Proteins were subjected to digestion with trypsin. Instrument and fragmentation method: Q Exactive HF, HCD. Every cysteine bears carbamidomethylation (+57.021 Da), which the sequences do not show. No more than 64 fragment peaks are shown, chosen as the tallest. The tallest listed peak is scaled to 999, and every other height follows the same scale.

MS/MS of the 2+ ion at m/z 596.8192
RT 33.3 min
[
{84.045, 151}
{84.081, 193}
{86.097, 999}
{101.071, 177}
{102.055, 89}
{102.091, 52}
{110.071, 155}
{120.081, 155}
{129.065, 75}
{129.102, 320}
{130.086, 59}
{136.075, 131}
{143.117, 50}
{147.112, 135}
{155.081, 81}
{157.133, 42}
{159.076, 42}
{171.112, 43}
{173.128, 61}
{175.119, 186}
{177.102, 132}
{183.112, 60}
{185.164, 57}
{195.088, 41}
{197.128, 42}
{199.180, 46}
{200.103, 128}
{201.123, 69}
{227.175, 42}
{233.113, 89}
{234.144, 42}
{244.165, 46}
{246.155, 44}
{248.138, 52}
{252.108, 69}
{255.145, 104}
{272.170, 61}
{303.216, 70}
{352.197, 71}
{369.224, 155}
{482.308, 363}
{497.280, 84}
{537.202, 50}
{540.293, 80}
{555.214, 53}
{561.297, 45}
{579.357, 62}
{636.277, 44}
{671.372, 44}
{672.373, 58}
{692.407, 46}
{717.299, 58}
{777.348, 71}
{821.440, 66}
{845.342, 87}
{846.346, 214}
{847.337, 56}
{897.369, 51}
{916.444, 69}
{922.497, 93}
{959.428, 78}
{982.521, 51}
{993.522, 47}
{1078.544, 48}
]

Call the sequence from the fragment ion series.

The precursor m/z of 596.8192 at charge 2+ translates to a neutral mass of 1191.624 Da.

y series (read from the C-terminus; start 19.018, water plus a proton):
y1 175.119: +156.101 = R
y2 303.216: +128.097 = K
y(n) 692.407: +389.191 = a gap (residues unknown)
y(n) 821.440: +129.033 = E
y(n) 922.497: +101.057 = T
y(n) 993.522: +71.025 = A
Delta (MH+ - last y): 199.11 = perhaps A + Q (order unknown)

Take a proton (1.007) as the start and read the b series from the N-terminus:
b(n) 129.065: +128.058 = perhaps Q, or A + G (order unknown)
b(n) 200.103: +71.038 = A
b(n) 777.348: +577.245 = a gap (residues unknown)
Final b -> MH+ less water: 397.27 = a gap (residues unknown)

Between the cleavages of b 777.348 and y 692.407, by the precursor mass: 276.12 = perhaps E + F (order unknown)
Between the cleavages of b 777.348 and y 303.216, by the precursor mass: 113.07 = L/I

Partial sequence: <gap 128.058>AATE<gap 276.12>LKR. I and L are not distinguished.

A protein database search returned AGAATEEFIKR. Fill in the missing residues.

AG weighs 128.059, for the gap of 128.058.
EF weighs 276.111, for the gap of 276.12.
Whole peptide: calculated 1191.625 Da, measured 1191.624.

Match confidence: firm, 99%
Ion assignments:
y1 +R: 175.119
y2 +K: 303.216
y5 +EFI: 692.407
y6 +E: 821.440
y7 +T: 922.497
y8 +A: 993.522
y8^2: 497.280
y10^2 +GA: 561.297
b2 +AG: 129.065
b3 +A: 200.103
b8: 777.348
a2: 101.071
imm(E-H2O): 84.045
imm(K-NH3): 84.081
imm(L/I): 86.097
imm(E): 102.055
imm(F): 120.081